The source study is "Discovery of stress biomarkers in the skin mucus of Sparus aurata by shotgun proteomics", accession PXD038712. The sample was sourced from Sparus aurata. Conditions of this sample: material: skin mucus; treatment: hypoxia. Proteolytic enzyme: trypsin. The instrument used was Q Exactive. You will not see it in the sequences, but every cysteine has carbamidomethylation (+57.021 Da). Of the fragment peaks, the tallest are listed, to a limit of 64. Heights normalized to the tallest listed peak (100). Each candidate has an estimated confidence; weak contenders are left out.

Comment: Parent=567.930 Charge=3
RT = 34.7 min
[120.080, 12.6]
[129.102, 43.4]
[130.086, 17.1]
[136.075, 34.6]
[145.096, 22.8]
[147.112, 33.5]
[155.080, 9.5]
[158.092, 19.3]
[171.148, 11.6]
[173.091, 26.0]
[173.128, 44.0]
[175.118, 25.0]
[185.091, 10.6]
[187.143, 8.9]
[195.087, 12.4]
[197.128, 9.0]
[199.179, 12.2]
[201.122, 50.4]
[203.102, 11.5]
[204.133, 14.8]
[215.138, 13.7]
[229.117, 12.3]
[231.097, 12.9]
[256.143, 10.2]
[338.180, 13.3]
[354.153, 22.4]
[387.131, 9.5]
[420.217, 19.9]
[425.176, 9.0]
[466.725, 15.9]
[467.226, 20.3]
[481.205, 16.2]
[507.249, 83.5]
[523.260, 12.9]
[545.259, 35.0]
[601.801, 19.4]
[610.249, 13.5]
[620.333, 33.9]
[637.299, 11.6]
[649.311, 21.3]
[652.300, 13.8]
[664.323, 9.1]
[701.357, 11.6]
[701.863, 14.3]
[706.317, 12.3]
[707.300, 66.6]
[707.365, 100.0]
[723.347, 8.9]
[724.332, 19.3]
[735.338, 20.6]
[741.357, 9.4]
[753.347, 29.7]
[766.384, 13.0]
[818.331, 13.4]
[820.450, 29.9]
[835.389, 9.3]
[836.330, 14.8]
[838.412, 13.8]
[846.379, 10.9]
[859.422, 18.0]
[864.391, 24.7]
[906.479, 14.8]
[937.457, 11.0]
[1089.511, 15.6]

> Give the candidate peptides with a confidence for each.
ADHTLNTLEPECSSK
Match confidence: almost certain

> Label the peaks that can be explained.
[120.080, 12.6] none
[129.102, 43.4] y1-H2O
[130.086, 17.1] y1-NH3
[136.075, 34.6] none
[145.096, 22.8] none
[147.112, 33.5] y1
[155.080, 9.5] none
[158.092, 19.3] none
[171.148, 11.6] none
[173.091, 26.0] none
[173.128, 44.0] none
[175.118, 25.0] none
[185.091, 10.6] none
[187.143, 8.9] none
[195.087, 12.4] none
[197.128, 9.0] none
[199.179, 12.2] none
[201.122, 50.4] none
[203.102, 11.5] none
[204.133, 14.8] none
[215.138, 13.7] none
[229.117, 12.3] none
[231.097, 12.9] none
[256.143, 10.2] none
[338.180, 13.3] none
[354.153, 22.4] y6++
[387.131, 9.5] internal PEC
[420.217, 19.9] none
[425.176, 9.0] b4
[466.725, 15.9] none
[467.226, 20.3] none
[481.205, 16.2] y4
[507.249, 83.5] none
[523.260, 12.9] none
[545.259, 35.0] none
[601.801, 19.4] none
[610.249, 13.5] y5
[620.333, 33.9] none
[637.299, 11.6] none
[649.311, 21.3] none
[652.300, 13.8] b6
[664.323, 9.1] none
[701.357, 11.6] none
[701.863, 14.3] none
[706.317, 12.3] none
[707.300, 66.6] y6
[707.365, 100.0] none
[723.347, 8.9] none
[724.332, 19.3] none
[735.338, 20.6] b7-H2O
[741.357, 9.4] none
[753.347, 29.7] b7
[766.384, 13.0] none
[818.331, 13.4] y7-H2O
[820.450, 29.9] none
[835.389, 9.3] none
[836.330, 14.8] none
[838.412, 13.8] none
[846.379, 10.9] none
[859.422, 18.0] none
[864.391, 24.7] none
[906.479, 14.8] none
[937.457, 11.0] none
[1089.511, 15.6] none

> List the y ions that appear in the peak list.
y1, y4, y5 and y6.

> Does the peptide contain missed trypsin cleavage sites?
Count: 0.

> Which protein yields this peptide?
BRO1 domain-containing protein BROX (BROX, A0A671XG44), residues 224 to 238.